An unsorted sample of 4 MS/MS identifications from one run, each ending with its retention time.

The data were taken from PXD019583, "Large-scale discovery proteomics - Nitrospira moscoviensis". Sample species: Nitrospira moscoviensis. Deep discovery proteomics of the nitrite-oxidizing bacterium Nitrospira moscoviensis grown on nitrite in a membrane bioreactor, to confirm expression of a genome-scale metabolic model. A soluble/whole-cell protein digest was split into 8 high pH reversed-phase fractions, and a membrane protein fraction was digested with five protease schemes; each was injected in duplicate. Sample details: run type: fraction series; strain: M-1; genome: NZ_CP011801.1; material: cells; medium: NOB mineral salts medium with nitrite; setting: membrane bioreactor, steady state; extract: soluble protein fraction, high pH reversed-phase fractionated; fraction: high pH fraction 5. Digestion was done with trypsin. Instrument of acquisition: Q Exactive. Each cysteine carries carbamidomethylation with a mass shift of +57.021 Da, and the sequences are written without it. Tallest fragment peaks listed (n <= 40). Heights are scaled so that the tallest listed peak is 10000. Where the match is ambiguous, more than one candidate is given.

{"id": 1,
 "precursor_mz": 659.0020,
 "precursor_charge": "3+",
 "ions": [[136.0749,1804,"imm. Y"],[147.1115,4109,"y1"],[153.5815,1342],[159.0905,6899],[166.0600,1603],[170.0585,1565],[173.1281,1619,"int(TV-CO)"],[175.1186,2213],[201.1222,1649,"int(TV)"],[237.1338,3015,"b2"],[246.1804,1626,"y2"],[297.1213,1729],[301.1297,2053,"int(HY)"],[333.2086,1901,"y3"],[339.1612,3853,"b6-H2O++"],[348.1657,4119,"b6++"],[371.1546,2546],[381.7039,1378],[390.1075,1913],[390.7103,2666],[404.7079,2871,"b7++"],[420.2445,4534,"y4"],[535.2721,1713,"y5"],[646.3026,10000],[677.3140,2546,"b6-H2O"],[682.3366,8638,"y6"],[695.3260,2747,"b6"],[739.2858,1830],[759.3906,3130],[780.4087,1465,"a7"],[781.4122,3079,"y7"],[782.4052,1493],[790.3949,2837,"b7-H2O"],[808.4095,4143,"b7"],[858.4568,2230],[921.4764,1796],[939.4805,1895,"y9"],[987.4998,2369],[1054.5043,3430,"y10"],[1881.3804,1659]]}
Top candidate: VHYHGTLIDGTVFDSSVK (0.99)
Elution time: 57.6 minutes

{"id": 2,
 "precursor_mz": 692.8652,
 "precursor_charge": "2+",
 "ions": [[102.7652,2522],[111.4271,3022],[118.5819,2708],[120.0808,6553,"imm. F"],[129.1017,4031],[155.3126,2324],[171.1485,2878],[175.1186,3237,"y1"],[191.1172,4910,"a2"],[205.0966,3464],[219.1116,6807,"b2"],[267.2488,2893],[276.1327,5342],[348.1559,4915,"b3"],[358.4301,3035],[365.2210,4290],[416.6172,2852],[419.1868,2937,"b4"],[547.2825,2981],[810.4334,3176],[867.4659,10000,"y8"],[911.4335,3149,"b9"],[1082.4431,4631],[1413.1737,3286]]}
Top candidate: AFEAVGHQAVVTR (0.99)
Elution time: 30.6 minutes

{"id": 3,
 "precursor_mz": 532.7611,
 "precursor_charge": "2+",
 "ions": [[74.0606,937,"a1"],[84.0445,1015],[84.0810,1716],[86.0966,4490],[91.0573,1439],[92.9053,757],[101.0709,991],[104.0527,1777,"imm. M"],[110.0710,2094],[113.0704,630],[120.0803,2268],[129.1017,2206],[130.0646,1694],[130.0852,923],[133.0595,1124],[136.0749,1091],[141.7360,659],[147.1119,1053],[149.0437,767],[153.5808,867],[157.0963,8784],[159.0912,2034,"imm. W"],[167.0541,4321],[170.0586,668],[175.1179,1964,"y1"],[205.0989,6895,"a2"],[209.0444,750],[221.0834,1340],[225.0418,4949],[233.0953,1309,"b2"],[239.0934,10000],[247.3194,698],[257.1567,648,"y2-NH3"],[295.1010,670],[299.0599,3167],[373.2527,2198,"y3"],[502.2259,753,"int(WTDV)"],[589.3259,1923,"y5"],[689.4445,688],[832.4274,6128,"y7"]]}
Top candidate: TMGWTDVVR (0.98)
Elution time: 54.7 minutes

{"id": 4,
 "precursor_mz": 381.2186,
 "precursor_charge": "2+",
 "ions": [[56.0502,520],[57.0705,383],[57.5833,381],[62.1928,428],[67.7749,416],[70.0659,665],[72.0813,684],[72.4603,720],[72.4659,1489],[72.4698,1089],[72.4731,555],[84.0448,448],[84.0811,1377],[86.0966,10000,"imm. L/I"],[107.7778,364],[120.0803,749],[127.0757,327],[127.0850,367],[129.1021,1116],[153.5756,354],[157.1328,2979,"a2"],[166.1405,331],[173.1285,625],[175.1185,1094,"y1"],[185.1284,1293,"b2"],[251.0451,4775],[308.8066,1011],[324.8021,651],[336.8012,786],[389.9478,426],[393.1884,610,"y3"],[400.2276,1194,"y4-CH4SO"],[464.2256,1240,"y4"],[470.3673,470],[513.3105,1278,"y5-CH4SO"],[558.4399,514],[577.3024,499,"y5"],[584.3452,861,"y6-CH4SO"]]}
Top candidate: LAIAM[Oxidation]AR (0.98)
Elution time: 17.4 minutes